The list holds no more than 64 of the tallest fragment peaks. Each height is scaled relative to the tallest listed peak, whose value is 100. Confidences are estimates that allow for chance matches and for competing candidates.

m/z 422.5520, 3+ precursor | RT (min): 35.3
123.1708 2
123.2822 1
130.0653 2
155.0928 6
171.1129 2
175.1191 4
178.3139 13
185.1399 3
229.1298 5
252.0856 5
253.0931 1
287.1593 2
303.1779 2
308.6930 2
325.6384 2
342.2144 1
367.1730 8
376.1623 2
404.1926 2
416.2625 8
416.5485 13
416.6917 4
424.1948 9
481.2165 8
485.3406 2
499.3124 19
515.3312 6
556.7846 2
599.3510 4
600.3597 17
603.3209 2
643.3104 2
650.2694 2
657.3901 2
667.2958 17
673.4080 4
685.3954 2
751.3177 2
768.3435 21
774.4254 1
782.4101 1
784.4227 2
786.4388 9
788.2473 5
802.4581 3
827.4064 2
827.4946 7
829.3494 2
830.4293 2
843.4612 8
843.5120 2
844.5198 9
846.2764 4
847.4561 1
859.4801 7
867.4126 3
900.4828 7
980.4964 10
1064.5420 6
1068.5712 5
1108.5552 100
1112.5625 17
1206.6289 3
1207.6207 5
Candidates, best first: {"HDPGGWTVIQR": 0.99}
Monoisotopic mass: 1264.6313 Da
Matched intensity: 75%
Backbone bonds with an ion: 10 of 10
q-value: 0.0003
From protein: Angiopoietin-related protein 2 (ANGPTL2, Q9UKU9)
Position in protein: 311-321
Protein's organism: Homo sapiens
Observed mass: 1264.634 Da
Residues the ladder does not order: none
What each peak is:
m/z 155.0928: c1+
m/z 175.1191: y1+
m/z 253.0931: b2+
m/z 287.1593: z2+
m/z 303.1779: y2+
m/z 308.6930: y5++
m/z 325.6384: b6++
m/z 367.1730: c3+
m/z 376.1623: b7++
m/z 416.2625: y3+
m/z 416.5485: precursor-H2O+++
m/z 416.6917: b8-H2O++
m/z 424.1948: c4+
m/z 481.2165: c5+
m/z 499.3124: z4+
m/z 515.3312: y4+
m/z 556.7846: z10++
m/z 599.3510: y5-NH3+
m/z 600.3597: z5+
m/z 650.2694: b6+
m/z 667.2958: c6+
m/z 751.3177: b7+
m/z 768.3435: c7+
m/z 786.4388: z6+
m/z 802.4581: y6+
m/z 843.4612: z7+
m/z 859.4801: y7+
m/z 867.4126: c8+
m/z 900.4828: z8+
m/z 980.4964: c9+
m/z 1108.5552: c10+
m/z 1112.5625: z10+

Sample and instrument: Source species: Homo sapiens. Experimental condition: method: Orbitrap Fusion Lumos, trypsin digest, EThcD. Digest: trypsin. The peptide ions were fragmented by EThcD.